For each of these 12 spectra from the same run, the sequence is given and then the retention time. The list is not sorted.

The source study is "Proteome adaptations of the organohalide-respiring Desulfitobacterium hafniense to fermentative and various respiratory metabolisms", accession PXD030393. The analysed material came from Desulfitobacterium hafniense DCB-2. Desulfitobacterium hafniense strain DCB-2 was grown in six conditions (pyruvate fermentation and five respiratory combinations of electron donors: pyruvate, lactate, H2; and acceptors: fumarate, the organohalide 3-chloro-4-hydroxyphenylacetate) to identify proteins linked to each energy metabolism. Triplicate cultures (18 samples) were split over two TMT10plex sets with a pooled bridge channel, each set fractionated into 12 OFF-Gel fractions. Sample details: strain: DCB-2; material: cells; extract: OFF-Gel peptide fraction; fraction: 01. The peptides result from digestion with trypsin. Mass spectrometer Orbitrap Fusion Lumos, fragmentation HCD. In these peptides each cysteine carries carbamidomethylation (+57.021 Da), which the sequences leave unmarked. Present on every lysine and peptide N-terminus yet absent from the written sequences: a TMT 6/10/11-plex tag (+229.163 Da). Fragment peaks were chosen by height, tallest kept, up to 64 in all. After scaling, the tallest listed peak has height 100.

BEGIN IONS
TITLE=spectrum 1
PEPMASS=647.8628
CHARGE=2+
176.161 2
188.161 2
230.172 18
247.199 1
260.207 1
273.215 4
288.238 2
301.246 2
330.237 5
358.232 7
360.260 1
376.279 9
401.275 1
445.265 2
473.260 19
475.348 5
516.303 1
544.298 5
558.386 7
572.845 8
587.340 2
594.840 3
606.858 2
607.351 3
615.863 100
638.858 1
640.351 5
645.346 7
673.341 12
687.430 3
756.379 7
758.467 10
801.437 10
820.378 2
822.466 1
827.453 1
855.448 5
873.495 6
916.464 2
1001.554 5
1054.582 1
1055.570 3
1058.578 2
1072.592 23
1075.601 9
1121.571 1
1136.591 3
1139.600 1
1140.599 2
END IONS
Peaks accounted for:
376.279: y1
475.348: y2
822.466: y5
358.232: b1
473.260: b2
544.298: b3
673.341: b4
820.378: b5
558.386: y3-CH4SO
687.430: y4-CH4SO
758.467: y5-CH4SO
873.495: y6-CH4SO
756.379: b5-CH4SO
855.448: b6-CH4SO
330.237: a1
445.265: a2
516.303: a3
645.346: a4
615.863: parent-CH4SO++
638.858: parent-H2O++
230.172: tag ion
Peptide: QDAEM[Oxidation]VK
Confidence in the match: almost certain, 99%
Retention time: 54.0 min

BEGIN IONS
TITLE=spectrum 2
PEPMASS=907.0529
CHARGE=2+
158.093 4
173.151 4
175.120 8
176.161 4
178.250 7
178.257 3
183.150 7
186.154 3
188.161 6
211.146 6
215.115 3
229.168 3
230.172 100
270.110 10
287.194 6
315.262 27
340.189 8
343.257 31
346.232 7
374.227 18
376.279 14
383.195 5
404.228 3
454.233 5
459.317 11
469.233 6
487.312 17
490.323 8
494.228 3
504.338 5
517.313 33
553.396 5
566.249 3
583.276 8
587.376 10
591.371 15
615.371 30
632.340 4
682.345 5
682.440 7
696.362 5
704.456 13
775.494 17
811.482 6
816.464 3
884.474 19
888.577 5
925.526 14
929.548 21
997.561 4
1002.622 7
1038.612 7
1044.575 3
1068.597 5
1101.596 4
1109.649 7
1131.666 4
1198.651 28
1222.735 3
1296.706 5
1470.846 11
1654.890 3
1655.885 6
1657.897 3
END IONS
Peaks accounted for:
376.279: y1
490.323: y2
591.371: y3
704.456: y4
775.494: y5
888.577: y6
1002.622: y7
1131.666: y8
1470.846: y11
343.257: b1
553.396: b3
682.440: b4
811.482: b5
925.526: b6
1038.612: b7
1109.649: b8
1222.735: b9
315.262: a1
340.189: int. PLE
469.233: int. PLEE
583.276: int. PLEEN
696.362: int. PLEENI
230.172: tag ion
Peptide: LPLEENIALTNK
Confidence in the match: almost certain, 99%
Retention time: 100.4 min

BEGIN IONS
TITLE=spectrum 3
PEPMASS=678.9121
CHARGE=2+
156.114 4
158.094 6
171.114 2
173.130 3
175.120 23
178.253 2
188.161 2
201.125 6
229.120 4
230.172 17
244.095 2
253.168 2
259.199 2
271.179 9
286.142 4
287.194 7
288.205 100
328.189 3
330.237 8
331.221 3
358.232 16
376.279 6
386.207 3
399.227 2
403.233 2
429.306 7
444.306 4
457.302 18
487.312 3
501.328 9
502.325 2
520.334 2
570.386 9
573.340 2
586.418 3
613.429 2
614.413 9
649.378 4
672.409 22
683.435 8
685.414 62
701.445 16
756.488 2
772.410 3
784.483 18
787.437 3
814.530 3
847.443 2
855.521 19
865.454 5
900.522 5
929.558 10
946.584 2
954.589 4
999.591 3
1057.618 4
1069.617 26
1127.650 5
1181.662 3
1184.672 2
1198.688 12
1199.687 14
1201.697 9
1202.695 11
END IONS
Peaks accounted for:
175.120: y1
288.205: y2
403.233: y3
573.340: y5
672.409: y6
787.437: y7
900.522: y8
999.591: y9
287.194: b1
358.232: b2
457.302: b3
570.386: b4
685.414: b5
784.483: b6
855.521: b7
954.589: b8
1069.617: b9
158.094: y1-NH3
271.179: y2-NH3
386.207: y3-NH3
259.199: a1
330.237: a2
429.306: a3
756.488: a6
171.114: int. AV
201.125: int. LD-CO
229.120: int. LD
286.142: int. DVA
328.189: int. VLD
399.227: int. AVLD
230.172: tag ion
Peptide: GAVLDVAVDLR
Confidence in the match: almost certain, 99%
Retention time: 97.2 min

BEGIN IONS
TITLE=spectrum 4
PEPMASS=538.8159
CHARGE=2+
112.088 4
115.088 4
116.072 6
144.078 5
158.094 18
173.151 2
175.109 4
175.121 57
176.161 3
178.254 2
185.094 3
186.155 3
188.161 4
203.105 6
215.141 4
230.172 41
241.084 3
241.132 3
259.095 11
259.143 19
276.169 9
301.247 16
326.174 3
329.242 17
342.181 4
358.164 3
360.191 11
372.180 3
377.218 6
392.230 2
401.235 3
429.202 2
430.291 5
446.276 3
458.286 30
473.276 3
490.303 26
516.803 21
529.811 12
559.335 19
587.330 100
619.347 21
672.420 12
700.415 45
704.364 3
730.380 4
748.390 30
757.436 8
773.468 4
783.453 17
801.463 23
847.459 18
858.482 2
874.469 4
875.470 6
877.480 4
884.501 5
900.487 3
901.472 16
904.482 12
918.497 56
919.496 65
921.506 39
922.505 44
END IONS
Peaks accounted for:
175.121: y1
276.169: y2
377.218: y3
490.303: y4
619.347: y5
748.390: y6
329.242: b1
458.286: b2
587.330: b3
700.415: b4
801.463: b5
158.094: y1-NH3
259.143: y2-NH3
360.191: y3-NH3
473.276: y4-NH3
730.380: y6-H2O
783.453: b5-H2O
884.501: b6-H2O
301.247: a1
430.291: a2
559.335: a3
672.420: a4
773.468: a5
529.811: parent-H2O++
175.109: int. TT-CO
185.094: int. TT-H2O
203.105: int. TT
215.141: int. IT
241.084: int. EE-H2O
259.095: int. EE
372.180: int. EEI
112.088: R-NH3 immonium
230.172: tag ion
Peptide: VEEITTR
Confidence in the match: almost certain, 99%
Retention time: 62.6 min

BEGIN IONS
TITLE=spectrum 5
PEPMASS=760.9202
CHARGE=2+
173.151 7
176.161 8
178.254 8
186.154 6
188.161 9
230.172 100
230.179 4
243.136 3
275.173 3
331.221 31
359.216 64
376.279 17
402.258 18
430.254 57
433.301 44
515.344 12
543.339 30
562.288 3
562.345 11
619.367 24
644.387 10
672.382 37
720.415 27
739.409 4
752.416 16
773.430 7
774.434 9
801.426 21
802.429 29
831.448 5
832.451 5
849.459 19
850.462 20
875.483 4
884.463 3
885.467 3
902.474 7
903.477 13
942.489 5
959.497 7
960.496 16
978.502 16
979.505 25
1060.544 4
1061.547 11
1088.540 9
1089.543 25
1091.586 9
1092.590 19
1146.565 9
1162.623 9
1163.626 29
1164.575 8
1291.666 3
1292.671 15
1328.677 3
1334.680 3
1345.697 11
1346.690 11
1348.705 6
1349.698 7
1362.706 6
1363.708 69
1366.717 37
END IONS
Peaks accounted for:
376.279: y1
433.301: y2
562.345: y3
619.367: y4
720.415: y5
849.459: y6
978.502: y7
1091.586: y8
1162.623: y9
359.216: b1
430.254: b2
543.339: b3
672.382: b4
801.426: b5
902.474: b6
959.497: b7
1088.540: b8
831.448: y6-H2O
960.496: y7-H2O
884.463: b6-H2O
331.221: a1
402.258: a2
515.344: a3
644.387: a4
773.430: a5
1060.544: a8
243.136: int. LE
230.172: tag ion
850.462: y6 isotope
Peptide: EALEETGEGK
Confidence in the match: almost certain, 99%
Retention time: 64.6 min

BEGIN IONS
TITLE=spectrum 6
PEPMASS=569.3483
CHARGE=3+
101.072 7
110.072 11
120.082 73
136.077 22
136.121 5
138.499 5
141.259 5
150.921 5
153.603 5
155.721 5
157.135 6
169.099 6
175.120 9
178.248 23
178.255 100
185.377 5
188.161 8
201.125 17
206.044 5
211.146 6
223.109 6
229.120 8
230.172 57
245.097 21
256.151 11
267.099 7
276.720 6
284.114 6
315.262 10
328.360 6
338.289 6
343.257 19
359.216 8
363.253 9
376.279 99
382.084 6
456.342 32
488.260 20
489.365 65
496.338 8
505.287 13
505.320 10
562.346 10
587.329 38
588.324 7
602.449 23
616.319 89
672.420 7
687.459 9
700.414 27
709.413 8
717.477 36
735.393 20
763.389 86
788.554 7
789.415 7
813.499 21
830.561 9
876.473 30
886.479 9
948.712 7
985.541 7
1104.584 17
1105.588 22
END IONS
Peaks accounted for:
376.279: y1
489.365: y2
602.449: y3
717.477: y4
830.561: y5
359.216: b1
488.260: b2
616.319: b3
763.389: b4
876.473: b5
1104.584: b7
588.324: a3
735.393: a4
201.125: int. LD-CO
229.120: int. LD
101.072: Q immonium
120.082: F immonium
230.172: tag ion
1105.588: b7 isotope
Peptide: EEQFLLDLLK
Confidence in the match: almost certain, 99%
Retention time: 123.0 min

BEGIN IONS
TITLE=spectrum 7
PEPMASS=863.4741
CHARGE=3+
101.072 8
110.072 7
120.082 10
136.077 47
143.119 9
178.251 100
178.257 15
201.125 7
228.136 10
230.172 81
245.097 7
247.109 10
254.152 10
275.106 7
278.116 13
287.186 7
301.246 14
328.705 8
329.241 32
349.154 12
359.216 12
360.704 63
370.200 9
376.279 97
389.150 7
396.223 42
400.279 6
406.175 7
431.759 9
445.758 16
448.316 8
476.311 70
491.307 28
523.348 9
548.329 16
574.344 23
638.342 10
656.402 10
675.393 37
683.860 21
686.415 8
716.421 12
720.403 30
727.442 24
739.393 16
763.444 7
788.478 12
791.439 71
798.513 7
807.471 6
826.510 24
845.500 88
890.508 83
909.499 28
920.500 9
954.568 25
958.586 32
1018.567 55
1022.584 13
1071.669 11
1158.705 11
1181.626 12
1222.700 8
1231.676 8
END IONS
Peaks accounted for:
376.279: y1
491.307: y2
638.342: y3
739.393: y4
370.200: y4++
909.499: y6
1022.584: y7
1222.700: y9
329.241: b1
476.311: b2
720.403: b4
791.439: b5
890.508: b6
1018.567: b7
1181.626: b8
574.344: y3-CH4SO
675.393: y4-CH4SO
788.478: y5-CH4SO
845.500: y6-CH4SO
958.586: y7-CH4SO
1071.669: y8-CH4SO
1158.705: y9-CH4SO
656.402: b4-CH4SO
727.442: b5-CH4SO
826.510: b6-CH4SO
954.568: b7-CH4SO
1231.676: b9-CH4SO
301.246: a1
448.316: a2
763.444: a5
201.125: int. SL
228.136: int. VQ
245.097: int. PM[Oxidation]
278.116: int. YN
349.154: int. YNA
406.175: int. QYN
101.072: Q immonium
120.082: F immonium
136.077: Y immonium
230.172: tag ion
Peptide: VFPM[Oxidation]AVQYNASLIGLTM[Oxidation]DK
Confidence in the match: almost certain, 99%
Retention time: 114.4 min

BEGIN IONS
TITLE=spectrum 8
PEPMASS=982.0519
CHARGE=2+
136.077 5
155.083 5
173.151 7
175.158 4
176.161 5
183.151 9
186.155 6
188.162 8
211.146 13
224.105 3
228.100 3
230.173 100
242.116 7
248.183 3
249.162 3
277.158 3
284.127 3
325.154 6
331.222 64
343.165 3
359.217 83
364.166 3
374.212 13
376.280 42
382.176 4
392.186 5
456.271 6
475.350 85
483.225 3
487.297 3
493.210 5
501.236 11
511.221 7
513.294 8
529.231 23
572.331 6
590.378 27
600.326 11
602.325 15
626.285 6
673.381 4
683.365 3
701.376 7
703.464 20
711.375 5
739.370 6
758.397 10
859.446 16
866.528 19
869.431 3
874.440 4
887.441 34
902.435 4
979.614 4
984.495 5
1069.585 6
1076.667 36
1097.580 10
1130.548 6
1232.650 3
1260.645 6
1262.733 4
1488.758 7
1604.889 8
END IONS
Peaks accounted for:
376.280: y1
475.350: y2
590.378: y3
703.464: y4
866.528: y5
979.614: y6
1076.667: y7
1262.733: y9
1604.889: y13
359.217: b1
456.271: b2
513.294: b3
600.326: b4
701.376: b5
758.397: b6
887.441: b7
984.495: b8
1097.580: b9
1260.645: b10
1488.758: b12
683.365: b5-H2O
869.431: b7-H2O
331.222: a1
572.331: a4
673.381: a5
859.446: a7
1069.585: a9
1232.650: a10
155.083: int. PG
183.151: int. PL-CO
211.146: int. PL
224.105: int. PGS-H2O
242.116: int. PGS
249.162: int. LY-CO
277.158: int. LY
284.127: int. GEP
343.165: int. PGST
374.212: int. PLY
392.186: int. YLD
487.297: int. PLYL
529.231: int. PGSTGE
602.325: int. PLYLD
136.077: Y immonium
230.173: tag ion
Peptide: EPGSTGEPLYLDVK
Confidence in the match: almost certain, 99%
Retention time: 92.0 min

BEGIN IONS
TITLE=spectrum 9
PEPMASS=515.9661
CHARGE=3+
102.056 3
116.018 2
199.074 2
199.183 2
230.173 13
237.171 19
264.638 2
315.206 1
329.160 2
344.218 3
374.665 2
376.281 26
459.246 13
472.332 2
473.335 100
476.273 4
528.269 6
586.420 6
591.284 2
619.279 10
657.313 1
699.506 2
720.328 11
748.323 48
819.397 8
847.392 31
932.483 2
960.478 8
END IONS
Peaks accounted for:
376.281: y1
473.335: y2
237.171: y2++
586.420: y3
699.506: y4
344.218: b1
459.246: b2
619.279: b3
748.323: b4
847.392: b5
960.478: b6
591.284: a3
720.328: a4
819.397: a5
932.483: a6
102.056: E immonium
230.173: tag ion
Peptide: NDCEVIIPK
Confidence in the match: almost certain, 99%
Retention time: 80.9 min

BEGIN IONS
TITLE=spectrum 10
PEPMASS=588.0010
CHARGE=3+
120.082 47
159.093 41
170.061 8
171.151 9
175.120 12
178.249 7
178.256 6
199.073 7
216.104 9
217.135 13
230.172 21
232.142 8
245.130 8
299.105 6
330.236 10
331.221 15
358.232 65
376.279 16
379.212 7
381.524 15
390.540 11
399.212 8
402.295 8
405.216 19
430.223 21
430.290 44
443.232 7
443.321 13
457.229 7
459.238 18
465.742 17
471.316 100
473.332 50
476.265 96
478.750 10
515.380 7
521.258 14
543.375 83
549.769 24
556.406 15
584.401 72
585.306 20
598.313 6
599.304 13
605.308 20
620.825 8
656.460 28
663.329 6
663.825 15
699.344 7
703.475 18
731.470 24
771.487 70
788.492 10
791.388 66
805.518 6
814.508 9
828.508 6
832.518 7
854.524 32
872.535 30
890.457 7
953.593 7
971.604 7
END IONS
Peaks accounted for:
175.120: y1
232.142: y2
379.212: y3
476.265: y4
605.308: y5
791.388: y6
890.457: y7
331.221: b1
430.290: b2
543.375: b3
656.460: b4
771.487: b5
872.535: b6
971.604: b7
459.238: y4-NH3
854.524: b6-H2O
953.593: b7-H2O
402.295: a2
515.380: a3
217.135: int. PF-CO
245.130: int. PF
120.082: F immonium
159.093: W immonium
230.172: tag ion
Peptide: TVLIDTVWEPFGR
Confidence in the match: almost certain, 99%
Retention time: 118.1 min

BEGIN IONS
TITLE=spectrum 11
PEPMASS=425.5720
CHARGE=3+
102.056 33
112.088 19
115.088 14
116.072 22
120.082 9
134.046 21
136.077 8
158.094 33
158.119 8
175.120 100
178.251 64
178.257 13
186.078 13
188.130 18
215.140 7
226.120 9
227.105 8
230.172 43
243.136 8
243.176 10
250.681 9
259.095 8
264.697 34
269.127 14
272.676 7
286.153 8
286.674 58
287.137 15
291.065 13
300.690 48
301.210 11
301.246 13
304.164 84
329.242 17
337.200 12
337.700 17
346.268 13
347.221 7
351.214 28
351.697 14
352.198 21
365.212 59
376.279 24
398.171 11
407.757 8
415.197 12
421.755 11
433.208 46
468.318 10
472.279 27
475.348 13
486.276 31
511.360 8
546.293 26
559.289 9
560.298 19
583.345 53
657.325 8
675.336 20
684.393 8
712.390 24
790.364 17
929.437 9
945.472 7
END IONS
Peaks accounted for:
175.120: y1
304.164: y2
433.208: y3
546.293: y4
675.336: y5
790.364: y6
329.242: b1
243.176: b2++
300.690: b3++
365.212: b4++
421.755: b5++
486.276: b6++
158.094: y1-NH3
286.153: y2-H2O
287.137: y2-NH3
415.197: y3-H2O
657.325: y5-H2O
929.437: y7-NH3
468.318: b2-NH3
583.345: b3-NH3
712.390: b4-NH3
301.246: a1
215.140: int. EI-CO
243.136: int. EI
259.095: int. EE
102.056: E immonium
112.088: R-NH3 immonium
230.172: tag ion
Peptide: VRDEIEER
Confidence in the match: almost certain, 99%
Retention time: 51.8 min

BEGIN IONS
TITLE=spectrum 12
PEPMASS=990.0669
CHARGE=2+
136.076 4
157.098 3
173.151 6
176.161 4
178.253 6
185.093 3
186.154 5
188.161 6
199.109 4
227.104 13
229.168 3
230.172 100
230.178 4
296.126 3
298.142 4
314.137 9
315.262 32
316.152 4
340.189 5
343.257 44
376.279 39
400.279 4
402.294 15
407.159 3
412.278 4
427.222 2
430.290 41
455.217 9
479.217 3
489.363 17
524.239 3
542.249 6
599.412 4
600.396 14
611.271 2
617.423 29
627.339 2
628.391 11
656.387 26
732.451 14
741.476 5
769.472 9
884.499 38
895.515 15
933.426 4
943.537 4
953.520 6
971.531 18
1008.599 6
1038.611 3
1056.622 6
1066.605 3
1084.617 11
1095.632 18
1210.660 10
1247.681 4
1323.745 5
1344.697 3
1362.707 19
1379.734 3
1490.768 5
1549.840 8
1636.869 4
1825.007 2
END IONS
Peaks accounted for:
376.279: y1
489.363: y2
617.423: y3
732.451: y4
895.515: y5
1008.599: y6
1095.632: y7
1210.660: y8
1323.745: y9
1549.840: y11
1636.869: y12
343.257: b1
430.290: b2
656.387: b4
769.472: b5
884.499: b6
971.531: b7
1084.617: b8
1247.681: b9
1362.707: b10
1490.768: b11
599.412: y3-H2O
600.396: y3-NH3
412.278: b2-H2O
953.520: b7-H2O
1066.605: b8-H2O
1344.697: b10-H2O
315.262: a1
402.294: a2
628.391: a4
741.476: a5
943.537: a7
1056.622: a8
157.098: int. SP-CO
185.093: int. SP
199.109: int. PE-CO
227.104: int. PE
296.126: int. SPE-H2O
298.142: int. IDS-H2O
314.137: int. SPE
316.152: int. IDS
340.189: int. PEI
407.159: int. YDQ
427.222: int. SPEI
455.217: int. PEID
479.217: int. DSLY
542.249: int. PEIDS
136.076: Y immonium
230.172: tag ion
Peptide: LSPEIDSLYDQIK
Confidence in the match: almost certain, 99%
Retention time: 107.8 min